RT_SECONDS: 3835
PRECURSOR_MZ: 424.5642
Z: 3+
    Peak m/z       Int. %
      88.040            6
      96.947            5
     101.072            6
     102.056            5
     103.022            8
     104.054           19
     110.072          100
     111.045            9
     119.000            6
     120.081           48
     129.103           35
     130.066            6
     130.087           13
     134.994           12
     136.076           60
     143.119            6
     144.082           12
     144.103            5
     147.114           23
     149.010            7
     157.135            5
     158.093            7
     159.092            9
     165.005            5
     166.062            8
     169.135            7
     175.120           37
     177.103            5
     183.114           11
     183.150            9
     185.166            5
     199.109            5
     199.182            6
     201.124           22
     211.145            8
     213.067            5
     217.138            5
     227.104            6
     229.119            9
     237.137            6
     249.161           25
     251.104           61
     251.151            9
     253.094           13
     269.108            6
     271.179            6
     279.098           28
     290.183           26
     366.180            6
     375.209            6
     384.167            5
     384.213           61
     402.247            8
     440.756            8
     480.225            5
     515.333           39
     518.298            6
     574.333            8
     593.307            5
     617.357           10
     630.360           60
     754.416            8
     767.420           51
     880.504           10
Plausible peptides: {"IDYIHDLNLR": "secure"}
Formula: C57H90N16O17; Calculated mass: 1270.6670 Da; Bond coverage: 7 of 9; Neutral mass: 1270.671 Da; Residues the ladder does not order: I1-D2, N8-L9
Marked peaks: imm. H at 110.072; y(6)++ at 384.213; int. DY-CO at 251.104; y(5) at 630.360; imm. Y at 136.076; y(6) at 767.420; y(4) at 515.333; y(1) at 175.120; int. DY at 279.098; a(2) at 201.124; int. HD at 253.094; y(7) at 880.504; int. IH at 251.151; b(2) at 229.119; y(7)++ at 440.756; y(3) at 402.247; y(1)-NH3 at 158.093; y(2)-NH3 at 271.179; imm. D at 88.040; int. IHD at 366.180; y(6)-H2O++ at 375.209; int. HDLN at 480.225

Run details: Organisms in this study: Candidatus Kuenenia stuttgartensis and Candidatus Brocadia sapporoensis. Sample conditions: material: enrichment culture biomass. Cleaved with trypsin. Acquisition: HCD on Q Exactive.